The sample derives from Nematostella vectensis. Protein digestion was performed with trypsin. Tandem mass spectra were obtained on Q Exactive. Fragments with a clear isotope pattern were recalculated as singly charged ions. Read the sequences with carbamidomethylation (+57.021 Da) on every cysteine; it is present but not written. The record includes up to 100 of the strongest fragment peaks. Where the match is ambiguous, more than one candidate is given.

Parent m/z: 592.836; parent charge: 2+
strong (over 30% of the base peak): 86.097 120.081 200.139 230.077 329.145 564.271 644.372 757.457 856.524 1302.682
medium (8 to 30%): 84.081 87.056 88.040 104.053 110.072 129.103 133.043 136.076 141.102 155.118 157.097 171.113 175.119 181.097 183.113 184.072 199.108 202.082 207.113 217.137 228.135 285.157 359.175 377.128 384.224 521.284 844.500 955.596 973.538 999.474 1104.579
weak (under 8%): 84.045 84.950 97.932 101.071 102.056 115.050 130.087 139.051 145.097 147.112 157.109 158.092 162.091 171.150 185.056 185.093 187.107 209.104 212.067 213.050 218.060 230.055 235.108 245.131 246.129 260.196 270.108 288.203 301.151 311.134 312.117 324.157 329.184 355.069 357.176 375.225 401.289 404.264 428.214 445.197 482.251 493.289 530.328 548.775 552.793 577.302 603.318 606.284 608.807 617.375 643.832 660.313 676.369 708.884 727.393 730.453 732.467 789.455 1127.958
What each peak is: {"175.119": "y1 +R", "288.203": "y2 +I", "401.289": "y3 +L", "530.328": "y4 +E", "644.372": "y5 +N", "757.457": "y6 +I", "856.524": "y7 +V", "955.596": "y8 +V", "230.077": "b2 +ND", "329.145": "b3 +V", "428.214": "b4 +V", "157.109": "y1-H2O", "158.092": "y1-NH3", "212.067": "b2-H2O", "213.050": "b2-NH3", "311.134": "b3-H2O", "312.117": "b3-NH3", "87.056": "a1", "202.082": "a2", "301.151": "a3", "200.139": "int. IN-CO", "228.135": "int. IN", "357.176": "int. INE", "84.045": "immonium E-H2O", "86.097": "immonium L/I", "88.040": "immonium D", "102.056": "immonium E"}
Best candidate: NDVVINELIR
Est. probability: 0.99
Modifications: none
Calculated mass: 1183.6561 Da
Bond coverage: 8 of 9
From protein: 26S proteasome non-ATPase regulatory subunit 7 (NEMVEDRAFT_v1g161920, A7RRK5)
Protein positions: 106-115
Organism: Nematostella vectensis
Order taken from the database: N1-D2